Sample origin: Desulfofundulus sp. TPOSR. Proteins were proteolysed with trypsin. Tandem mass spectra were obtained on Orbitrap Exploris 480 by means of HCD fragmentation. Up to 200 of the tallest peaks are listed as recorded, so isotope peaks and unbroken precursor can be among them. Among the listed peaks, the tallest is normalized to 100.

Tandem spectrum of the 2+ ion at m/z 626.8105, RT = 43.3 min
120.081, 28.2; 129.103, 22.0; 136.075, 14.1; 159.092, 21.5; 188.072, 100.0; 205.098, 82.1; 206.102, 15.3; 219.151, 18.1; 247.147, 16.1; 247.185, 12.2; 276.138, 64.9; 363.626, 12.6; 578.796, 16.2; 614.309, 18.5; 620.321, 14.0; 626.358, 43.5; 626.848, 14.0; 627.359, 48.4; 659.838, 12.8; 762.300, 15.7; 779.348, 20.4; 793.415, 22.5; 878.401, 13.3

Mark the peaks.
120.081: imm(F) | 159.092: imm(W) | 205.098: y1 | 206.102: y1 13C | 219.151: a2 | 247.147: b2 | 276.138: y2 | 779.348: b7

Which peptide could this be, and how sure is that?
VFMTGNEVVAW
Estimated confidence: 0.99

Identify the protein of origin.
Ferredoxin oxidoreductase (GFC01_08280, A0A6N7IS17, Desulfofundulus thermobenzoicus), residues 12 to 22; the same sequence is also encoded elsewhere (other genes: 1).